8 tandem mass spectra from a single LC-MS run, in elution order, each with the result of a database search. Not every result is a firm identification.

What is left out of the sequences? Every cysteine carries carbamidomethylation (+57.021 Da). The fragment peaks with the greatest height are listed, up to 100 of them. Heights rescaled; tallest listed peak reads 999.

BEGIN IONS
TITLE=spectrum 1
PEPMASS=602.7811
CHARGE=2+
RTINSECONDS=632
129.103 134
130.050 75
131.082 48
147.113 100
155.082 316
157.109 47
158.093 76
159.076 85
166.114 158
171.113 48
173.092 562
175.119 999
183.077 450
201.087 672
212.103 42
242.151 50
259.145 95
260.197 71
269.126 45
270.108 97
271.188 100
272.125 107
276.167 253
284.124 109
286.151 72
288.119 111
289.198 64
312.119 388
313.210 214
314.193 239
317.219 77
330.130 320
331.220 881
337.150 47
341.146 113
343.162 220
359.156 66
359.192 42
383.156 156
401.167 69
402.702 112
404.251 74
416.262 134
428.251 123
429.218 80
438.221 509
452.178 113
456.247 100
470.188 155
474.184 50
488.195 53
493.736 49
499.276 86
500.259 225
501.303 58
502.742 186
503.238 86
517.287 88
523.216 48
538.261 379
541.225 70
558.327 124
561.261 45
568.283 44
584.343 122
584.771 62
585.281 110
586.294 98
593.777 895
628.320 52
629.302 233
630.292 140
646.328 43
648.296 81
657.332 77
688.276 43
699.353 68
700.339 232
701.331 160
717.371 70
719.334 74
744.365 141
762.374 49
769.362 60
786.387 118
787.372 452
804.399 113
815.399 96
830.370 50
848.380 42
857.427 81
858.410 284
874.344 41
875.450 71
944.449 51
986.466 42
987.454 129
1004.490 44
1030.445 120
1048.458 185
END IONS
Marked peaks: 131.082 [int(AS-CO)]; 157.109 [y1-H2O+]; 158.093 [y1-NH3+]; 159.076 [int(AS)]; 173.092 [a2+]; 175.119 [y1+]; 183.077 [b2-H2O+]; 201.087 [b2+]; 270.108 [int(EAS-H2O)]; 272.125 [int(AEA)]; 288.119 [int(EAS)]; 312.119 [b3-H2O+]; 313.210 [y2-H2O+]; 314.193 [y2-NH3+]; 330.130 [b3+]; 331.220 [y2+]; 359.156 [int(AEAS)]; 383.156 [b4-H2O+]; 401.167 [b4+]; 402.702 [y7++]; 429.218 [y3-NH3+]; 438.221 [y8++]; 470.188 [b5-H2O+]; 488.195 [b5+]; 493.736 [y9-H2O++]; 499.276 [y4-H2O+]; 500.259 [y4-NH3+]; 502.742 [y9++]; 517.287 [y4+]; 538.261 [y10++]; 541.225 [b6-H2O+]; 593.777 [p-H2O++]; 628.320 [y5-H2O+]; 629.302 [y5-NH3+]; 646.328 [y5+]; 688.276 [b7+]; 699.353 [y6-H2O+]; 700.339 [y6-NH3+]; 717.371 [y6+]; 786.387 [y7-H2O+]; 787.372 [y7-NH3+]; 804.399 [y7+]; 857.427 [y8-H2O+]; 858.410 [y8-NH3+]; 874.344 [b9+]; 986.466 [y9-H2O+]; 987.454 [y9-NH3+]; 1030.445 [b10+]
Possible peptides:
#1 EAEASAEADRR | 99%

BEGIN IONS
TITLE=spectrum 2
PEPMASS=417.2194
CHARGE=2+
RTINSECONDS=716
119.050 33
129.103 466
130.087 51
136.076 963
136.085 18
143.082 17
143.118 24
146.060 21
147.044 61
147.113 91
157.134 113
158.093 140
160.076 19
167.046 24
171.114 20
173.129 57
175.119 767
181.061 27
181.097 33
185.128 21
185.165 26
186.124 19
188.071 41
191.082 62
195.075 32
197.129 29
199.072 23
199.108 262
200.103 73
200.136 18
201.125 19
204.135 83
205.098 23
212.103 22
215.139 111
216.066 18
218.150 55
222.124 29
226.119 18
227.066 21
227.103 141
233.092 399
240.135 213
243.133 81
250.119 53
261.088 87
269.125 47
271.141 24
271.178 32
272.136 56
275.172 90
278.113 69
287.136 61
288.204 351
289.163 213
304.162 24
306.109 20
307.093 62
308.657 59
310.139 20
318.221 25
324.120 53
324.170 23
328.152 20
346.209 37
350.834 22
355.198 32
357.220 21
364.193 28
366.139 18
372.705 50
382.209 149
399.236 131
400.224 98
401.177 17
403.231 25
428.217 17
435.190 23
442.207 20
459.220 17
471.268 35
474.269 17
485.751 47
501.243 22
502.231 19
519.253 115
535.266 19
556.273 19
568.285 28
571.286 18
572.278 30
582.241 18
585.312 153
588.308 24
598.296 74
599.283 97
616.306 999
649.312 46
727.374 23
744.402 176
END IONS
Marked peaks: 157.134 [a2+]; 158.093 [y1-NH3+]; 175.119 [y1+]; 185.128 [b2+]; 271.178 [a3+]; 471.268 [y4-CH4SO+]; 535.266 [y4+]; 585.312 [y5-CH4SO+]; 649.312 [y5+]
Possible peptides:
#1 ALNNVM[Oxidation]R | 80%

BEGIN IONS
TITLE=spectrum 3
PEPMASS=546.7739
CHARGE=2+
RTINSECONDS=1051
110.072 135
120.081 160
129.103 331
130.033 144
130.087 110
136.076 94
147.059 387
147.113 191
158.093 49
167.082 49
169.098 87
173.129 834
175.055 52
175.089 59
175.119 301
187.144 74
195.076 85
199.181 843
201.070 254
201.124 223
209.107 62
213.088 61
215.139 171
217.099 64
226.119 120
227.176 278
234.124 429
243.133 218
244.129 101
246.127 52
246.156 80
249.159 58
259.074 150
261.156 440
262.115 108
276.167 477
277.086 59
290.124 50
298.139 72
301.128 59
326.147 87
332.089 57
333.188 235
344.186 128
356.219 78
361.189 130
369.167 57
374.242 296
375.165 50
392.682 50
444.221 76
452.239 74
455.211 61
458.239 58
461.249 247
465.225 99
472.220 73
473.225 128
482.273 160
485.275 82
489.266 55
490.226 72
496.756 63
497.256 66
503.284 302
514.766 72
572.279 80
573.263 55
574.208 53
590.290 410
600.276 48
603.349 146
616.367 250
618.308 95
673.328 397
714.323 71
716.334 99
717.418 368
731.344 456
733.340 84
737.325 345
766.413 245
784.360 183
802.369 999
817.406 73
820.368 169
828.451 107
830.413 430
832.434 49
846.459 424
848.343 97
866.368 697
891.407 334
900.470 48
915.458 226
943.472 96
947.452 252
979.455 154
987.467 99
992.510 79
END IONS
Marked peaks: 158.093 [y1-NH3+]; 175.119 [y1+]; 199.181 [a2+]; 227.176 [b2+]; 246.156 [y2+]; 333.188 [y3+]; 356.219 [b3+]; 369.167 [y6++]; 444.221 [y4-NH3+]; 461.249 [y4+]; 490.226 [y8++]; 572.279 [y5-H2O+]; 573.263 [y5-NH3+]; 590.290 [y5+]; 673.328 [y6-CH4SO+]; 737.325 [y6+]; 802.369 [y7-CH4SO+]; 866.368 [y7+]; 915.458 [y8-CH4SO+]; 979.455 [y8+]
Possible peptides:
#1 LLEM[Oxidation]EQSAR | 99%

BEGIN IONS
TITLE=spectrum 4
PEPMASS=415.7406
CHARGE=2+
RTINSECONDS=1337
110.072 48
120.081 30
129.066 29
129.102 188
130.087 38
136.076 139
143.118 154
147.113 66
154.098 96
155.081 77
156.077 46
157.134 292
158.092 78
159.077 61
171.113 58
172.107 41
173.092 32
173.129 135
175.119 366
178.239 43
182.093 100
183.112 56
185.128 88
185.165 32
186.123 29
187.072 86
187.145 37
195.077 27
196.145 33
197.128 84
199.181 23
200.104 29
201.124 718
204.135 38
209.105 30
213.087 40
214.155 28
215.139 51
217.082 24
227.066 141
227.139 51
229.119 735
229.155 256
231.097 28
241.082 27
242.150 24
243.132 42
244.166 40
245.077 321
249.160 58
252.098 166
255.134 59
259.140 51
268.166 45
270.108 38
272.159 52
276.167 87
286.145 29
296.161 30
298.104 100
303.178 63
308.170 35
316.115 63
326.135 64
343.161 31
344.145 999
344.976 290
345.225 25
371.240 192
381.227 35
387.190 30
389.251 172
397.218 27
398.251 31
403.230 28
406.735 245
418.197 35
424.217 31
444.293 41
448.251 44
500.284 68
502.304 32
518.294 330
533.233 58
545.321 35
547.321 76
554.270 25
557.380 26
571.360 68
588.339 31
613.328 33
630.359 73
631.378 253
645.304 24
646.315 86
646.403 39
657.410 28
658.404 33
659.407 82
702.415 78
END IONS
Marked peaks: 158.092 [y1-NH3+]; 172.107 [a2+]; 175.119 [y1+]; 182.093 [b2-H2O+]; 200.104 [b2+]; 259.140 [y2-NH3+]; 276.167 [y2+]; 296.161 [b3-NH3+]; 371.240 [y3-H2O+]; 389.251 [y3+]; 406.735 [p-H2O++]; 424.217 [b4-H2O+]; 500.284 [y4-H2O+]; 518.294 [y4+]; 631.378 [y5+]; 702.415 [y6+]
Possible peptides:
#1 QAIEITR | 99%

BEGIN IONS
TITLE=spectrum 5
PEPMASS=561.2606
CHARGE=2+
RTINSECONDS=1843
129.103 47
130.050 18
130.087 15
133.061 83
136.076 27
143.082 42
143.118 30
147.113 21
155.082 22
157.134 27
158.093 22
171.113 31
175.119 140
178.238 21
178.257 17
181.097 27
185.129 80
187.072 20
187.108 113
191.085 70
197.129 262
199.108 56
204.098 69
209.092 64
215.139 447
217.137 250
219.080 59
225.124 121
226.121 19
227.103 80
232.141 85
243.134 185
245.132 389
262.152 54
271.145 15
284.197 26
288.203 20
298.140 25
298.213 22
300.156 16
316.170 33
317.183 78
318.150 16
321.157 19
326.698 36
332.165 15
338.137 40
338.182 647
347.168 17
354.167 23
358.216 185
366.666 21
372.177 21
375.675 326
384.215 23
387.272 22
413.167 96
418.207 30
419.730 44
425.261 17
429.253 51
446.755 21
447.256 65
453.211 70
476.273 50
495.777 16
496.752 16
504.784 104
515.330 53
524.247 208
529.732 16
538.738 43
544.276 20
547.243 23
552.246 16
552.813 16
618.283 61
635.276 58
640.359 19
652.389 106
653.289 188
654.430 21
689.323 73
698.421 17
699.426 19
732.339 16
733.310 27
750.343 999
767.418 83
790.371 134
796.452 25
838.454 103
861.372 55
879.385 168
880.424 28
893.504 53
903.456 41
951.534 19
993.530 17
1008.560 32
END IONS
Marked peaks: 136.076 [imm. Y]; 158.093 [y1-NH3+]; 175.119 [y1+]; 187.072 [int(AD)]; 199.108 [int(EP-CO)]; 209.092 [int(EP-H2O)]; 215.139 [a2+]; 225.124 [b2-H2O+]; 227.103 [int(EP)]; 243.134 [b2+]; 298.140 [int(PEA)]; 321.157 [y2-NH3+]; 338.182 [y2+]; 354.167 [b3-H2O+]; 366.666 [y6-H2O++]; 372.177 [b3+]; 375.675 [y6++]; 413.167 [int(PEAD)]; 453.211 [y3+]; 524.247 [y4+]; 635.276 [y5-H2O+]; 653.289 [y5+]; 733.310 [y6-NH3+]; 750.343 [y6+]; 861.372 [y7-H2O+]; 879.385 [y7+]
Possible peptides:
#1 ELEPEADYR | 99%

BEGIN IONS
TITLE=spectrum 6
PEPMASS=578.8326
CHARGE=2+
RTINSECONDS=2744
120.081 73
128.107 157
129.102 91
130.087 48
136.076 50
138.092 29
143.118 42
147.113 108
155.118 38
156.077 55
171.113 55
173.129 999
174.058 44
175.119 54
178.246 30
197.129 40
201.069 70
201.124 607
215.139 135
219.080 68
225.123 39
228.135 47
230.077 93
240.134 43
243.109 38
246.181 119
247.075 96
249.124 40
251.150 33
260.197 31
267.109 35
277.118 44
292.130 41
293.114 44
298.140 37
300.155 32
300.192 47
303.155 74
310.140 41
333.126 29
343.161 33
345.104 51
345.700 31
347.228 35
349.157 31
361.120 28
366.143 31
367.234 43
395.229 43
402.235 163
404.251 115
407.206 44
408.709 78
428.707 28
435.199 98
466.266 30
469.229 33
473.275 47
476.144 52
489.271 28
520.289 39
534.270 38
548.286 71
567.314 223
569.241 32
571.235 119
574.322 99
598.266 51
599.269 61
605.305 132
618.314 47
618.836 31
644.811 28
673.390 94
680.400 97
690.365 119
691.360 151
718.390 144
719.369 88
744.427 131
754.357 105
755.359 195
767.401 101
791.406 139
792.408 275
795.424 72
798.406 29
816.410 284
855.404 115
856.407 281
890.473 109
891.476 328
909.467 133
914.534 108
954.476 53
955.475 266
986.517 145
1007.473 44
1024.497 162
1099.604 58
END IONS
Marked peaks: 129.102 [y1-H2O+]; 130.087 [y1-NH3+]; 147.113 [y1+]; 215.139 [a2+]; 225.123 [b2-H2O+]; 300.155 [b3+]; 395.229 [b4-H2O+]; 402.235 [y4+]; 466.266 [b5-H2O+]; 473.275 [y5+]; 574.322 [y6+]; 673.390 [y7+]; 744.427 [y8+]; 914.534 [y10+]
Possible peptides:
#1 EIGLAVTAPTGK | 90%
Likely interfering peptide: MDNDIYGSIK, charge 2, m/z 578.27; its peaks: 247.075 [b2+]; 260.197 [y2+]; 347.228 [y3+]; 361.120 [b3+]; 404.251 [y4+]; 476.144 [b4+]; 567.314 [y5+]; 680.400 [y6+]; 795.424 [y7+]; 909.467 [y8+]; 1024.497 [y9+]

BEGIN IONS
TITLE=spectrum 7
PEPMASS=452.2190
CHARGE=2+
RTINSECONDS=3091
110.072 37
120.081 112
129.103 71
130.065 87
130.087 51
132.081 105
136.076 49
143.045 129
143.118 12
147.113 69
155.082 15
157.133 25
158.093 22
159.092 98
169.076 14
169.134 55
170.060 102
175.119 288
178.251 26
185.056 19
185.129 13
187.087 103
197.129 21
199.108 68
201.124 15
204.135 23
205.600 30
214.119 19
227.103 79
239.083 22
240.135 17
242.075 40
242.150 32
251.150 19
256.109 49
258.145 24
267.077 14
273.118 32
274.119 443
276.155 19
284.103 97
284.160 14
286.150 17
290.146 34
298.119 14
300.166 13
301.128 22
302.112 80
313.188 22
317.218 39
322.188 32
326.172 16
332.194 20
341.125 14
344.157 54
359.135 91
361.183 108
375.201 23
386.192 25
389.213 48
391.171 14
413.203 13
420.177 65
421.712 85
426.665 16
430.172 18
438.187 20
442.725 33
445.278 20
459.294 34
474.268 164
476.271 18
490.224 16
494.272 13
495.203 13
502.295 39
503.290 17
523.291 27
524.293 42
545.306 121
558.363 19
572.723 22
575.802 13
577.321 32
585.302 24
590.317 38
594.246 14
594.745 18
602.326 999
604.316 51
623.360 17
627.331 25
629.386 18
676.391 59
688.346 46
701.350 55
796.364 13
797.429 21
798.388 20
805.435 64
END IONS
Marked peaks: 157.133 [int(AI-CO)]; 158.093 [y1-NH3+]; 159.092 [imm. W]; 175.119 [y1+]; 185.129 [int(AI)]; 242.150 [int(GAI)]; 273.118 [y2-NH3+]; 274.119 [a2+]; 284.103 [b2-H2O+]; 290.146 [y2+]; 302.112 [b2+]; 313.188 [int(GAIA)]; 341.125 [b3-H2O+]; 344.157 [y3-NH3+]; 359.135 [b3+]; 361.183 [y3+]; 386.192 [y7-NH3++]; 430.172 [b4+]; 474.268 [y4+]; 545.306 [y5+]; 585.302 [y6-NH3+]; 602.326 [y6+]
Possible peptides:
#1 DWGAIADR | 99%
Likely interfering peptide: LHAMVDEVAAAVK, charge 3, m/z 451.91; its peaks: 147.113 [y1+]; 251.150 [b2+]; 317.218 [y3+]; 322.188 [b3+]; 459.294 [y5+]; 558.363 [y6+]; 796.364 [b7+]

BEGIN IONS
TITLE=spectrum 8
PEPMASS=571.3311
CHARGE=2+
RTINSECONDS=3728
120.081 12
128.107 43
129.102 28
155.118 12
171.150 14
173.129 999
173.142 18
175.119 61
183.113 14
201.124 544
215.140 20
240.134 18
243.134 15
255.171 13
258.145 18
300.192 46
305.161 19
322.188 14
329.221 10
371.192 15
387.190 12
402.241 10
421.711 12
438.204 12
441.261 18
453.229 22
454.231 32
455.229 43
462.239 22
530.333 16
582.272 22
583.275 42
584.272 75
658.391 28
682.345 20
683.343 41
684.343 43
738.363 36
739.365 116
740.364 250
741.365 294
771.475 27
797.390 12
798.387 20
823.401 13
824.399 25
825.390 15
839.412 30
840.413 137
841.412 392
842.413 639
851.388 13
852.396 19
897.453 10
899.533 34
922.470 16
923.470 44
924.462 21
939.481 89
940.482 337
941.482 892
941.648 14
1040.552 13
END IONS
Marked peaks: 175.119 [y1+]; 215.140 [a2+]; 243.134 [b2+]; 371.192 [b3+]; 441.261 [y7-H2O++]; 530.333 [y4+]; 658.391 [y5+]; 771.475 [y6+]; 899.533 [y7+]
Possible peptides:
#1 LEQLQEIIR | 90%
Likely interfering peptide: TVVTGVEMFR, charge 2, m/z 569.80; its peaks: 201.124 [b2+]; 300.192 [b3+]; 322.188 [y2+]; 453.229 [y3+]; 582.272 [y4+]; 738.363 [y6+]; 839.412 [y7+]

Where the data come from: Species sampled: Moorella thermoacetica ATCC 39073. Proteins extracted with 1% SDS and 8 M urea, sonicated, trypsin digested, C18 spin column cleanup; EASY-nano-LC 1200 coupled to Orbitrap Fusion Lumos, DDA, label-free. Proteins were digested with trypsin. Instrument and fragmentation method: Orbitrap Fusion Lumos, HCD.